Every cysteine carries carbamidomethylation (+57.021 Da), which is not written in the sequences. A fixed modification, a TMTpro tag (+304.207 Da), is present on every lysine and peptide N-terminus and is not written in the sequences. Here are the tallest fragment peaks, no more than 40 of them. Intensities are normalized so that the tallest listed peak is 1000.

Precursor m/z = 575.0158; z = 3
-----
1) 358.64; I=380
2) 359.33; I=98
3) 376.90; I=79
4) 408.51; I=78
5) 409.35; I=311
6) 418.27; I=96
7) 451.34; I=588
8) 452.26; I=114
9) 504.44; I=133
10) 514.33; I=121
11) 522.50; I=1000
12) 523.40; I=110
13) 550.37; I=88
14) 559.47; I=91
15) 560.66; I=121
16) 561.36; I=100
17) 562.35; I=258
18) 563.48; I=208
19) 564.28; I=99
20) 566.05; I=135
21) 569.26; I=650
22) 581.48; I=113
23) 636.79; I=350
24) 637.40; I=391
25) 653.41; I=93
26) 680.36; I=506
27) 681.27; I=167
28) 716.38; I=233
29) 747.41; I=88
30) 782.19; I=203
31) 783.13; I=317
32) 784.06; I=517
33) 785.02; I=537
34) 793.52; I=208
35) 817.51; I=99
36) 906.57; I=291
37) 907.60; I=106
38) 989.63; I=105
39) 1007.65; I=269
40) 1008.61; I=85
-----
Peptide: IFDLITHQK
ID confidence: 99%
Runners-up: n/a
Share of listed intensity explained: 64%
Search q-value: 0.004
Source protein: Zinc finger homeobox protein 4 (ZFHX4, Q86UP3)
Protein's organism: Homo sapiens
Measured neutral mass: 1722.026 Da
Residues the ladder does not order: F2-D3, H7-Q8
Fragment annotation: y(1) 451.34 | y(3) 716.38 | y(3)^2+ 358.64 | y(4) 817.51 | y(4)^2+ 409.35 | y(6)^2+ 522.50 | y(8)^2+ 653.41 | b(1) 418.27 | b(3) 680.36 | b(4) 793.52 | b(5) 906.57 | b(6) 1007.65 | b(6)^2+ 504.44 | b(8)^2+ 636.79 | y(2)-H2O 561.36 | y(2)-NH3 562.35 | b(6)-H2O 989.63 | prec-H2O^3+ 569.26 | y(1) isotope 452.26 | b(3) isotope 681.27 | b(5) isotope 907.60 | b(6) isotope 1008.61

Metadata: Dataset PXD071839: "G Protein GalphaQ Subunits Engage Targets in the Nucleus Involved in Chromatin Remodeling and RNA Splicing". Species: Homo sapiens. Conditions of this sample: strain: HEK293A; material: cells; extract: streptavidin pulldown of biotinylated proteins; multiplexed conditions: Galphaq(Q209L)-TurboID, Galphaq(wild type)-TurboID, TurboID-CaaX control. Proteolytic enzyme: trypsin. The spectra come from Orbitrap Fusion, and fragmentation was by CID. MS2 resolution: low (0.5 m/z tolerance).